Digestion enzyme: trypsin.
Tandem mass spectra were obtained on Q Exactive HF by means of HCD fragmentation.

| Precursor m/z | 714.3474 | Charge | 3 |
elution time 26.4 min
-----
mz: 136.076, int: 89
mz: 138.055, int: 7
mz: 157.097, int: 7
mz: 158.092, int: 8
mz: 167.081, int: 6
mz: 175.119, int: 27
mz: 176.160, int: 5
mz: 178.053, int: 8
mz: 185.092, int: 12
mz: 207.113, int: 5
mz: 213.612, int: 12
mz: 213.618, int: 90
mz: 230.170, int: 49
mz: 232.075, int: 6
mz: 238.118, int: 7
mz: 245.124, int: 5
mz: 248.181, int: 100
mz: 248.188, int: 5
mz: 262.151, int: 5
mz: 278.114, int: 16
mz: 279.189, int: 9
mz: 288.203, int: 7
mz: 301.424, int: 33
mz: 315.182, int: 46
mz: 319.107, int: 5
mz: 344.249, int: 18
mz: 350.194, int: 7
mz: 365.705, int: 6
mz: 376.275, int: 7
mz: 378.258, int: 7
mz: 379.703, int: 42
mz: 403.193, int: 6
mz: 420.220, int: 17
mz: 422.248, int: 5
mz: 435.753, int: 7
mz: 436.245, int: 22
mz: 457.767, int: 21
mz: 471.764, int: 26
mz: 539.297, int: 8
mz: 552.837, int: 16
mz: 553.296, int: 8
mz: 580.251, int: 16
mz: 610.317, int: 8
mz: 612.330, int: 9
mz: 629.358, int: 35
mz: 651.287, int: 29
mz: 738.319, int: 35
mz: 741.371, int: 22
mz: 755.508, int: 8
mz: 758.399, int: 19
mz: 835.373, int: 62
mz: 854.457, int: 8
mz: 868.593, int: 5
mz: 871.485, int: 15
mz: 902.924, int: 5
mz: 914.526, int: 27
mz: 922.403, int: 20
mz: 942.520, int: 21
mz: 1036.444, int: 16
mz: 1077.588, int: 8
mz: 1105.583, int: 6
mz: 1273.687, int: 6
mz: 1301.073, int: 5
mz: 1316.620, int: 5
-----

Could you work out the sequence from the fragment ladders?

The precursor m/z of 714.3474 at charge 3+ translates to a neutral mass of 2140.020 Da.

For the y series, read from the C-terminus and start from water plus a proton (19.018):
y1 175.119: +156.101 = R
y2 262.151: +87.032 = S
y4 420.220: +158.069 = a gap that could be A + S, or G + T
y5 580.251: +160.031 = C(+57.02)
y6 651.287: +71.036 = A
y7 738.319: +87.032 = S
y8 835.373: +97.054 = P
y9 922.403: +87.030 = S
y10 1036.444: +114.041 = N
Taking the last y ion from MH+ leaves 1104.58 = an unresolved gap

From the N-terminus, the b series, with one proton (1.007) as its origin:
b? 629.358: +628.351 = an unresolved gap
b? 758.399: +129.041 = E
b? 871.485: +113.086 = L/I
b? 942.520: +71.035 = A
b? 1105.583: +163.063 = Y

That gives (628.351 Da)ELAYNSPSAC(cam)(158.069 Da)SR; these steps do not settle the rest. Read L as L or I.

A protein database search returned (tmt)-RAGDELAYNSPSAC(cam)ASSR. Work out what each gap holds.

628.351 = (tmt)-RAGD (calculated 628.350)
158.069 = AS (calculated 158.069)
Its calculated mass is 2140.017 Da, and the precursor gives 2140.020.

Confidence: high, 99%
Interpreted peaks: 175.119 y1 +R, 262.151 y2 +S, 420.220 y4 +AS, 580.251 y5 +C(cam), 651.287 y6 +A, 738.319 y7 +S, 835.373 y8 +P, 922.403 y9 +S, 1036.444 y10 +N, 629.358 b4, 315.182 b4++, 758.399 b5 +E, 379.703 b5++, 871.485 b6 +L, 436.245 b6++, 942.520 b7 +A, 471.764 b7++, 1105.583 b8 +Y, 553.296 b8++, 610.317 b9++ +N, 158.092 y1-NH3, 245.124 y2-NH3, 403.193 y4-NH3, 612.330 b4-NH3, 741.371 b5-NH3, 854.457 b6-NH3, 914.526 a7, 1077.588 a8, 157.097 int(SP-CO), 167.081 int(SP-H2O), 185.092 int(SP), 232.075 int(AC(cam)), 278.114 int(YN), 319.107 int(SAC(cam)), 136.076 immonium Y, 230.170 cleaved tag